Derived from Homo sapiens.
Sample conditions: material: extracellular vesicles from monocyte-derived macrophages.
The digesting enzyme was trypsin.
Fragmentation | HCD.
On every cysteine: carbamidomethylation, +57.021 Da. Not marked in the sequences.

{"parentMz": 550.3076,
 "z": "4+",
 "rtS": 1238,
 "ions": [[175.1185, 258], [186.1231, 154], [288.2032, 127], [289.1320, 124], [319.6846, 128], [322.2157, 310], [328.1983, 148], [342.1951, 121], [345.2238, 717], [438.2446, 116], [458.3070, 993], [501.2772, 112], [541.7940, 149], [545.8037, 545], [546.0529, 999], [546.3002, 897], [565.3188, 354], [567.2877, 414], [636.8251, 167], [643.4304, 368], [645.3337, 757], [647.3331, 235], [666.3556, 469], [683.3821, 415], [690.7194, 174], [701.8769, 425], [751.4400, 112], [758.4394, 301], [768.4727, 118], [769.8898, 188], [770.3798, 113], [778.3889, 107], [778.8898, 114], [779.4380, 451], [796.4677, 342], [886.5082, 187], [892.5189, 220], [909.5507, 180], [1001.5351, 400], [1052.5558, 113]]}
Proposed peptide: QGIREVILCKDQDGKIGLR
Confidence in the match: secure
Modifications: only the fixed ones
Formula: C93H164N30O29S
Intensity explained: 88%
Cleavages seen: 12 of 18
From protein: Syntenin-1 (SDCBP, O00560)
Measured neutral mass: 2197.201 Da
Peak annotations:
| m/z | ion |
|---|---|
| 175.1185 | y1 |
| 186.1231 | internal-GK |
| 288.2032 | y2 |
| 289.1320 | internal-CK |
| 322.2157 | y6++ |
| 328.1983 | y3-NH3 |
| 342.1951 | b6++ |
| 345.2238 | y3 |
| 458.3070 | y4 |
| 545.8037 | parent-H2O++++ |
| 546.0529 | parent-NH3++++ |
| 546.3002 | parent-NH3++++ isotope |
| 565.3188 | y10++ |
| 567.2877 | b5-NH3 |
| 636.8251 | y11-NH3++ |
| 643.4304 | y6 |
| 645.3337 | y11++ |
| 666.3556 | b6-NH3 |
| 683.3821 | b6 |
| 690.7194 | y18+++ |
| 701.8769 | y12++ |
| 768.4727 | a7 |
| 769.8898 | b13-NH3++ |
| 779.4380 | b7-NH3 |
| 796.4677 | b7 |
| 886.5082 | y8 |
| 892.5189 | b8-NH3 |
| 909.5507 | b8 |
| 1001.5351 | y9 |
| 1052.5558 | b9-NH3 |